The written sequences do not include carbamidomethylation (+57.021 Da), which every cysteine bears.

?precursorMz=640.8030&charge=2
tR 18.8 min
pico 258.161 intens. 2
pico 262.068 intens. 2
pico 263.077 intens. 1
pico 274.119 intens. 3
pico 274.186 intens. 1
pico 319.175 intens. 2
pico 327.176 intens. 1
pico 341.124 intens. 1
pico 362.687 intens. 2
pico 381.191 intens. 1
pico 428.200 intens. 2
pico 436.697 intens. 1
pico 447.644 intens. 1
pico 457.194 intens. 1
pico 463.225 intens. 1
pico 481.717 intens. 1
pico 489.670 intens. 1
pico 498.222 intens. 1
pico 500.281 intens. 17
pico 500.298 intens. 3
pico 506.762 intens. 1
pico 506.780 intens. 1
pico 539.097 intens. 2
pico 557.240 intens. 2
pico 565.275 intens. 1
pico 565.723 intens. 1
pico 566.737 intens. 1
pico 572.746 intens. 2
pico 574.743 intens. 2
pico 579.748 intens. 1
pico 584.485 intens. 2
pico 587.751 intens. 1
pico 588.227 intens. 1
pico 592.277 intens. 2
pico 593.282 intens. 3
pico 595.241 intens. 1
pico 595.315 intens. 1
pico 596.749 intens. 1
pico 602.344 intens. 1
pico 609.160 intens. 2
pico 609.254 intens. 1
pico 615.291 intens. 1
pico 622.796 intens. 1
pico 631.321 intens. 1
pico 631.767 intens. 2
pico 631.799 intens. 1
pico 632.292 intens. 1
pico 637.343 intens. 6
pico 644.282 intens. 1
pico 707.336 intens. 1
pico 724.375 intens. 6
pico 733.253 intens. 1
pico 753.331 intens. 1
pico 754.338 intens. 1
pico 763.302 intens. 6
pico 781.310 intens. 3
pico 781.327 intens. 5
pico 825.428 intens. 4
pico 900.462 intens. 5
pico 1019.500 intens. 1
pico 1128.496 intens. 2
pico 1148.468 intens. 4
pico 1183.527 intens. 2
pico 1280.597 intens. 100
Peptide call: PGDWTSHPEVR
How sure: 99%
PTMs: none
Calculated monoisotopic mass: 1279.5945 Da
Bond coverage: 6 of 10
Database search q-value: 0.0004
Source protein: Dihydroorotase (CCNA_00392, A0A0H3C5S1)
Residues: 197-207
Organism: Caulobacter vibrioides
Precursor neutral mass: 1279.591 Da
Stretches of unproven order: G2-W4, P8-E9, V10-R11
Fragment assignments:
mz,ion
1280.597,precursor
500.281,y4
637.343,y5
763.302,b7-H2O
724.375,y6
781.327,b7
825.428,y7
592.277,y10²⁺
557.240,b5
1183.527,y10
319.175,y5²⁺
362.687,y6²⁺
707.336,y6-NH3
631.799,precursor-H2O²⁺
632.292,precursor-NH3²⁺
753.331,a7
274.186,y2

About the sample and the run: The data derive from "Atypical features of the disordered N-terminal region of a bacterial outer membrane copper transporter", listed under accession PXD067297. Sample from Caulobacter vibrioides NA1000. Protease for the digest: trypsin. MS used: timsTOF Pro.